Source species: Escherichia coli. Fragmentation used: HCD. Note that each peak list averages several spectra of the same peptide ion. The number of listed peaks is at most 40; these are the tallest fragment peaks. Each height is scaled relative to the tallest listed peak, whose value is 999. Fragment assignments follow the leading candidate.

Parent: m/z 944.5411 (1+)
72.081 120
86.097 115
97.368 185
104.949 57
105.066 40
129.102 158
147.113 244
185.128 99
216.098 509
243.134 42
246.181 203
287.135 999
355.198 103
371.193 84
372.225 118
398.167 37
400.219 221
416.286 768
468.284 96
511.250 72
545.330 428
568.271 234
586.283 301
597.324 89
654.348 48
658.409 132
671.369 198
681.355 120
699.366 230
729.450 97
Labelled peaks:
147.113,y1
246.181,y2
416.286,y4
545.330,y5
658.409,y6
729.450,y7
216.098,b2
287.135,b3
400.219,b4
586.283,b6
699.366,b7
129.102,y1-H2O
511.250,b5-H2O
568.271,b6-H2O
681.355,b7-H2O
372.225,a4
671.369,a7
185.128,AI internal
243.134,IE internal
371.193,AIEG internal
72.081,Imm-V
86.097,Imm-L/I
Plausible peptides:
- SQAIEGLVK (prob. 0.99)
Modifications: none
Monoisotopic mass: 943.5338 Da
Intensity explained: 89%
Protein match: Trigger factor (tig, P0A850)
Residues the ladder does not order: S1-Q2